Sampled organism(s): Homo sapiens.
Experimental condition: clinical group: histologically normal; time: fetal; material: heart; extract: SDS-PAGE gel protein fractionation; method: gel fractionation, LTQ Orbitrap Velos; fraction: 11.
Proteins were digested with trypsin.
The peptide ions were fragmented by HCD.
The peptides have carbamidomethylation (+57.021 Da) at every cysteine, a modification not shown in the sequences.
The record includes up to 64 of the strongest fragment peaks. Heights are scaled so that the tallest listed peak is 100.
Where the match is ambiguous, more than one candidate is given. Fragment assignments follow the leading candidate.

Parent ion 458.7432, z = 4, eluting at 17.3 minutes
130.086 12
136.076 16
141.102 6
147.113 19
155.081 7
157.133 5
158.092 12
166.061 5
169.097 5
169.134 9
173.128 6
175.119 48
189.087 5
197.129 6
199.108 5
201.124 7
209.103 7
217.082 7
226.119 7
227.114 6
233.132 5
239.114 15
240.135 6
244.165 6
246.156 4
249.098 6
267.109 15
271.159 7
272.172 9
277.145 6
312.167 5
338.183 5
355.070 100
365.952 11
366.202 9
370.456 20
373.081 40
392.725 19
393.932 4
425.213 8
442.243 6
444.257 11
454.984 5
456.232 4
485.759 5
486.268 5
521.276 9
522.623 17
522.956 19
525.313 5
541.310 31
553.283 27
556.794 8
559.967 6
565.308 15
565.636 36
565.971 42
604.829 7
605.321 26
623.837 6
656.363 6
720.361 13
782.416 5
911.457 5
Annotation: 175.119: y1, 246.156: y2, 444.257: y4, 541.310: y5, 271.159: y5++, 392.725: y7++, 485.759: y9++, 521.276: y10++, 556.794: y11++, 605.321: y12++, 522.623: y15+++, 565.636: y16+++, 267.109: b2, 312.167: b5++, 553.283: b16+++, 158.092: y1-NH3, 249.098: b2-H2O, 239.114: a2, 240.135: PAA internal, 486.268: ESLR internal, 522.956: y15+++ iso1, 565.971: y16+++ iso1
Leading candidate: HESLRPAAGQ[Deamidated]SRPPTAR
Certainty: secure
Close rivals: n/a
Molecular formula: C76H126N28O25 | Monoisotopic mass: 1830.9449 Da | Mass error: -0.7 ppm | Matched intensity: 46% | Bond coverage: 11 of 16 | Species: Homo sapiens | Neutral mass: 1830.944 Da